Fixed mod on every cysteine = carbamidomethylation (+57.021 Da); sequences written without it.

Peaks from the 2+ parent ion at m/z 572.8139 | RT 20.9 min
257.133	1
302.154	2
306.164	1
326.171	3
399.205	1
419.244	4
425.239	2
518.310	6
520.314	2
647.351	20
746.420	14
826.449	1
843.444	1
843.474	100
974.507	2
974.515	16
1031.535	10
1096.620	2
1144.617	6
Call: IGMPVEVIMR (prob. 99%)
Chemical formula: C50H89N13O13S2
Theoretical neutral mass: 1143.6144 Da
Mass error: -1.0 ppm
Protein: Pyruvate, phosphate dikinase (Amuc_1974, B2UNS1)
Protein's organism: Akkermansia muciniphila
Observed mass: 1143.613 Da
Residues whose order the peaks leave open: M9-R10
Peak labels: 306.164 (y2), 419.244 (y3), 518.310 (y4), 647.351 (y5), 746.420 (y6), 843.474 (y7), 974.515 (y8), 1031.535 (y9), 302.154 (b3), 399.205 (b4), 826.449 (y7-NH3), 1144.617 (precursor), 326.171 (internal PVE), 425.239 (internal PVEV)

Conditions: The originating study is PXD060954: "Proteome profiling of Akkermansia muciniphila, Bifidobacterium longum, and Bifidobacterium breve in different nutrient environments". The sample is from Akkermansia muciniphila ATCC BAA-835. Experimental condition: strain: ATCC BAA-835; treatment: monoculture; medium: BHI base medium; material: cell pellet; time: 24 h. The protein sample was treated with trypsin for digestion. Recorded on timsTOF Pro.